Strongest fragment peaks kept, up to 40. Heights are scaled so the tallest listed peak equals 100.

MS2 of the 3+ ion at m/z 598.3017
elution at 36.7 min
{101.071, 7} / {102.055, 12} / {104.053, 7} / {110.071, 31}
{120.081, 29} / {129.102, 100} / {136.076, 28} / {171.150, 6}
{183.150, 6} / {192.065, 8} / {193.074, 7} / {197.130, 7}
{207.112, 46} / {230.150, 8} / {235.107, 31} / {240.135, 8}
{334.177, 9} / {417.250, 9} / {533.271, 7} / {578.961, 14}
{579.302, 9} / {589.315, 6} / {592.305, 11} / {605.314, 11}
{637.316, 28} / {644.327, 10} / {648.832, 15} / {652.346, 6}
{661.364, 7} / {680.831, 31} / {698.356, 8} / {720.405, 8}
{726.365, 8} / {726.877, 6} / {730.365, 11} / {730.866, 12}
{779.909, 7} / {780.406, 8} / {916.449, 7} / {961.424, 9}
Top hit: SFVVSPLM(+15.99)TYKEYGR
Confidence in the match: 0.90
Alternative assignments: none
Mods: oxidation on M8
Monoisotopic mass: 1791.8866 Da
Precursor mass error: -1.8 ppm
Share of listed intensity explained: 52%
Bond coverage: 6 of 14
Order taken from the database: S1-F2, P6-M8, T9-Y10, K11-R15
Marked peaks: y(5) (652.346), y(7) (916.449), y(10)++ (637.316), y(11)++ (680.831), y(12)++ (730.365), y(13)++ (779.909), b(2) (235.107), b(3) (334.177), y(10)-CH4SO++ (605.314), y(11)-CH4SO++ (648.832), a(2) (207.112), parent-H2O+++ (592.305), immonium E (102.055), immonium M (104.053), immonium F (120.081), immonium Y (136.076), y(12)++ M+1 (730.866), y(13)++ M+1 (780.406)

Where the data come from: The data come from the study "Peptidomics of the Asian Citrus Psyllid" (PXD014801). The material is from Diaphorina citri. Digestion enzyme: none used. The mass spectrometer was Orbitrap Fusion Lumos.